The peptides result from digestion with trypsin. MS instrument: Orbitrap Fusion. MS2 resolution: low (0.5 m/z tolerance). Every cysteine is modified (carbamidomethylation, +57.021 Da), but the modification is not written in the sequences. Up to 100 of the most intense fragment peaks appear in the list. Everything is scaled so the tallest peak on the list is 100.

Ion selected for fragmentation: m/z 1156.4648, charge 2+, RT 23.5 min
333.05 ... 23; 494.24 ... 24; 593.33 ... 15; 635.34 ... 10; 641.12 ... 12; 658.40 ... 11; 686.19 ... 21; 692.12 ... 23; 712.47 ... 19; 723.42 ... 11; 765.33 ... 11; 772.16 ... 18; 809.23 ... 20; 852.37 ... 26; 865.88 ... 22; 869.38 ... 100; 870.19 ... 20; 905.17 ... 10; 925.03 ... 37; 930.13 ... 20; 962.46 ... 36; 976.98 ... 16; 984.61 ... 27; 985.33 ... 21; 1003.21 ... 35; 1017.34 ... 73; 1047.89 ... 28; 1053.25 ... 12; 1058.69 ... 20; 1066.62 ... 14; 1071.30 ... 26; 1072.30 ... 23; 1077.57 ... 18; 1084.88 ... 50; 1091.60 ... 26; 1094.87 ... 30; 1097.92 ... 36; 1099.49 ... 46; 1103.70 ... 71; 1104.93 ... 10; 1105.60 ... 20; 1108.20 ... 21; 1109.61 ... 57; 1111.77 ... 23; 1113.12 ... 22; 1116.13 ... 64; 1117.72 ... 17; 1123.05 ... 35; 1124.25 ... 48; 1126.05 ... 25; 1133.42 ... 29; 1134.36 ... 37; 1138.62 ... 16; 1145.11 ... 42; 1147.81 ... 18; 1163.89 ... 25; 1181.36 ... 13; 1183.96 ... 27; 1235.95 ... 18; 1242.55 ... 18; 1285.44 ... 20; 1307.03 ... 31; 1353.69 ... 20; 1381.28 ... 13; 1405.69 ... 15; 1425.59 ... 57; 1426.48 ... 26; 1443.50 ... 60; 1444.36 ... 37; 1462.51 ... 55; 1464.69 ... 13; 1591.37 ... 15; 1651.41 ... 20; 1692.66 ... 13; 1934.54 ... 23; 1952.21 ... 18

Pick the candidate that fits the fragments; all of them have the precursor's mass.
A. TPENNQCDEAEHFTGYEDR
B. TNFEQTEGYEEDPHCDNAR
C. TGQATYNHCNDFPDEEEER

Answer: B
Matched b and y ions: 4 for A, 13 for B and 3 for C.

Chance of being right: 99%
Fragment ions:
m/z 635.34: y_5
m/z 772.16: y_6
m/z 852.37: y_7-17
m/z 869.38: y_7
m/z 870.19: y_7 isotope
m/z 976.98: b_16(2+)
m/z 984.61: y_8
m/z 1053.25: b_9-17
m/z 1181.36: b_10-18
m/z 1242.55: y_10
m/z 1405.69: y_11
m/z 1425.59: b_12-18
m/z 1443.50: b_12
m/z 1444.36: b_12 isotope
m/z 1462.51: y_12
m/z 1591.37: y_13
m/z 1692.66: y_14